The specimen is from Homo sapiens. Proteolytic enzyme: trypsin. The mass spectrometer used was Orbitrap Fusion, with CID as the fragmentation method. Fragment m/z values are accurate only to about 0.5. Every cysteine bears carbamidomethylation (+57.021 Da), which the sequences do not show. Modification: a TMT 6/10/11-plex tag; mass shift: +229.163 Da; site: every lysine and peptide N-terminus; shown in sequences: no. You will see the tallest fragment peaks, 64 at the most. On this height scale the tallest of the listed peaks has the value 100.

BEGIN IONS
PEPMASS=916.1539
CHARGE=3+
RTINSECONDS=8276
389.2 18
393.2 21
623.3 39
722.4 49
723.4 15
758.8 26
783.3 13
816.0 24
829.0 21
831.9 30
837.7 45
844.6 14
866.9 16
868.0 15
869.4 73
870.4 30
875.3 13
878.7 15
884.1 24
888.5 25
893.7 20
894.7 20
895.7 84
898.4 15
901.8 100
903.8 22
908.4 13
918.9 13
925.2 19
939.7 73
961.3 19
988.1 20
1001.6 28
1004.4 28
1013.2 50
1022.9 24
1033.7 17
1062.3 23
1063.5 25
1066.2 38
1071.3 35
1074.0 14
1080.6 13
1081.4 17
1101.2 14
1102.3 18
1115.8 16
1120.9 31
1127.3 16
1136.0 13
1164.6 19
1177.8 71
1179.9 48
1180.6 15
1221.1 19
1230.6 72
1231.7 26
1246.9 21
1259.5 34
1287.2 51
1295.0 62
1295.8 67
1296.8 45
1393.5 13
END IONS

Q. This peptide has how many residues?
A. 21 residues long.

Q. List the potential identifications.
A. YTEVFPPTPVRPAFSFYETLR - 99%

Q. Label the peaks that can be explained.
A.
- y16(2+), 939.7
- b5, 869.4
- y10, 1230.6
- y20(2+), 1177.8
- y17(2+), 1013.2
- b4, 722.4
- b18(2+), 1179.9
- b3, 623.3
- b5 isotope, 870.4
- y10 isotope, 1231.7
- b11(2+), 758.8
- b7, 1063.5
- y8 or y18(2+), 1062.3
- b1, 393.2
- b8, 1164.6
- b19-H2O(2+), 1221.1
- y3, 389.2
- b16(2+), 1033.7
- y19(2+), 1127.3
- y7-NH3, 898.4
- b4 isotope, 723.4

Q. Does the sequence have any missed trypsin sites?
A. No.